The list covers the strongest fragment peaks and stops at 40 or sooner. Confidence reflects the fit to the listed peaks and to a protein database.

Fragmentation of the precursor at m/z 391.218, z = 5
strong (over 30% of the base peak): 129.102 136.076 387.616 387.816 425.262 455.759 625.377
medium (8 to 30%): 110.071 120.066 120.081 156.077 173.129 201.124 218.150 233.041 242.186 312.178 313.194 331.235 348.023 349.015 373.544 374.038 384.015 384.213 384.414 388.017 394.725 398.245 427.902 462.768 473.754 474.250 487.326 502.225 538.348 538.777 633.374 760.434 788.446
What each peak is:
  110.07 immonium H
  120.08 immonium F
  136.08 immonium Y
  156.08 y1
  173.13 internal-TV-CO
  201.12 internal-TV
  312.18 y2
  313.19 y5²⁺
  387.62 parent-H2O⁵⁺
  387.82 parent-NH3⁵⁺
  388.02 parent-NH3⁵⁺ M+1
  394.73 y6²⁺
  425.26 y3
  473.75 b8-H2O²⁺
  474.25 b8-NH3²⁺
  502.23 b4-H2O
  538.35 y4
  625.38 y5
  788.45 y6
Candidate: EDKFTKSKTVYSILRH (very likely, 90%)
Modifications: none | Monoisotopic mass: 1951.0527 Da | Intensity explained: 55% | Backbone bonds with an ion: 6 of 15 | Protein: Eukaryotic translation initiation factor 2 subunit 1 (EIF2S1, P05198) | Position in protein: 99-114 | Protein's organism: Homo sapiens | Measured neutral mass: 1951.054 Da | Order not fixed by the main ion series: E1-V10

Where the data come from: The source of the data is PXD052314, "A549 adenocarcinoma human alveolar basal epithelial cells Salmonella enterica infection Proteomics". Organisms in this study: Escherichia coli and Homo sapiens. The sample: strain: A549; material: cells. Prep note: protease digestion skipped. Fragmentation was carried out by HCD, with Orbitrap Exploris 480 as the instrument.